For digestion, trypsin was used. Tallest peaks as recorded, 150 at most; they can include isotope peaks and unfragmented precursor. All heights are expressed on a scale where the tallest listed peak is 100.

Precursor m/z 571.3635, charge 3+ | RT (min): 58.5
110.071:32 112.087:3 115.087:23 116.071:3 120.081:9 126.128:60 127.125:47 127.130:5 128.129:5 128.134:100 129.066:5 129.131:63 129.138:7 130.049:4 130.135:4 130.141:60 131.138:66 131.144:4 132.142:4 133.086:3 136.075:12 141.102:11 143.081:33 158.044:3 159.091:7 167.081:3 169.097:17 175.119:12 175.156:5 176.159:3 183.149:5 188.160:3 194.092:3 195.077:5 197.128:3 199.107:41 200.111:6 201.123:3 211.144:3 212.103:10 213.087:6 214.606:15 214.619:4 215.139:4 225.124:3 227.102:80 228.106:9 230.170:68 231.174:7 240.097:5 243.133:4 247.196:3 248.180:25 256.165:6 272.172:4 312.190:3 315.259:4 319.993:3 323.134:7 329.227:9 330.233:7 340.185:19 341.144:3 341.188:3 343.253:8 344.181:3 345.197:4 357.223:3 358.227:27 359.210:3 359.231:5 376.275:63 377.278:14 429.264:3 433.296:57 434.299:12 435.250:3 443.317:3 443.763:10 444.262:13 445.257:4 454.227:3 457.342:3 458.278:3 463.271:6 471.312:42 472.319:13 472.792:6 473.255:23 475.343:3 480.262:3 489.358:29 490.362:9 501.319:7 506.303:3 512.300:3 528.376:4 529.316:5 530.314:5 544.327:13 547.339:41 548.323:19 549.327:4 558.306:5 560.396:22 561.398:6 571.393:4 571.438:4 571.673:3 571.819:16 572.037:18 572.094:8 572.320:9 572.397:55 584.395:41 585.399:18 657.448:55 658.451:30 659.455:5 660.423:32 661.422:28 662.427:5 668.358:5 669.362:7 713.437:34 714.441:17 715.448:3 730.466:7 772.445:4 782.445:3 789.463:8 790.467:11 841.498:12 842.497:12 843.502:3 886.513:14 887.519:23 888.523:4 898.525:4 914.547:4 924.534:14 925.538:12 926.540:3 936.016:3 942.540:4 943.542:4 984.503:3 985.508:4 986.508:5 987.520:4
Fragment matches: y1 (376.28), y2 (489.36), y3 (560.40), y4 (657.45), y4++ (329.23), b1 (358.23), b2 (471.31), b3 (584.40), b4 (713.44), b5 (841.50), b6 (942.54), b6-H2O (924.53), a2 (443.32), a6 (914.55), int(TLP) (312.19), intact tag (230.17), reporter (126.13), reporter (127.13), reporter (127.13), reporter (128.13), reporter (128.13), reporter (129.13), reporter (129.14), reporter (130.14), reporter (130.14), reporter (131.14), reporter (131.14), reporter iso1 (132.14), intact tag iso1 (231.17), b1 iso1 (359.23), y1 iso1 (377.28), b2 iso1 (472.32), y2 iso1 (490.36), y3 iso1 (561.40), b3 iso1 (585.40), y4 iso1 (658.45), y4 iso2 (659.46), b4 iso1 (714.44), b4 iso2 (715.45), b5 iso1 (842.50), b5 iso2 (843.50), b6-H2O iso1 (925.54), b6-H2O iso2 (926.54), b6 iso1 (943.54)
First choice: [TMT6plex]-QLLEQTLPAIK[TMT6plex]
Est. probability: 0.99
PTMs: a TMT 6/10/11-plex tag on the N-terminus and a TMT 6/10/11-plex tag on K11; Theoretical neutral mass: 1711.0650 Da; Intensity explained: 49%; Backbone bonds with an ion: 10 of 10; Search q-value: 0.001; Order not fixed by the main ion series: none